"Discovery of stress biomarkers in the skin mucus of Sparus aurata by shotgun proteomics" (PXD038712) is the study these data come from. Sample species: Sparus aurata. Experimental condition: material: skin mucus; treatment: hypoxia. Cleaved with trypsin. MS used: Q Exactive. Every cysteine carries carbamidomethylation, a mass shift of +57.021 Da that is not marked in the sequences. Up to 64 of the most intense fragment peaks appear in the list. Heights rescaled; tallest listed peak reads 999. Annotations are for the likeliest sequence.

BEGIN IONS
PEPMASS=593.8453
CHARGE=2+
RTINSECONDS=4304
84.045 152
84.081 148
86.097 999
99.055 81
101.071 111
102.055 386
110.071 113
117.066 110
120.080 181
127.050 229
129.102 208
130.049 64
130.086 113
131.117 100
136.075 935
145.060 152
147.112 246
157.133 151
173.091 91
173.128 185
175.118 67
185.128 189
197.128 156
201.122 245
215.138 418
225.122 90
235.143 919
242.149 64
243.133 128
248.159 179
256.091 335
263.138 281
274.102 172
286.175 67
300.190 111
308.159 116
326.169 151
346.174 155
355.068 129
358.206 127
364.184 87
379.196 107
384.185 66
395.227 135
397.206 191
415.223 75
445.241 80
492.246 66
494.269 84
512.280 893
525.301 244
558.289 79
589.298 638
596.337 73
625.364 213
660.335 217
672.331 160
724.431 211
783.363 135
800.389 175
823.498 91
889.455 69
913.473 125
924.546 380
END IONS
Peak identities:
y1 +K 147.112
y3 +PN 358.206
y4 +G 415.223
y5 +P 512.280
y6 +L 625.364
y7 +V 724.431
y8 +V 823.498
y9 +T 924.546
b2 +YV 263.138
b3 +T 364.184
y1-H2O 129.102
y1-NH3 130.086
b3-H2O 346.174
b4-H2O 445.241
a2 235.143
int(VT-CO) 173.128
int(VT) 201.122
int(VTV) 300.190
Imm-K-NH3 84.081
Imm-L/I 86.097
Imm-Y 136.075
Best candidate: YVTVVLPGPNK
ID confidence: 0.99
Other contenders: none
Mods: none | Chemical formula: C56H91N13O15 | Intensity explained: 50% | Bond coverage: 8 of 10 | Protein match: F-lectin (A0A190KRF1) | Location: 143-153 | Protein's organism: Sparus aurata | Observed mass: 1185.676 Da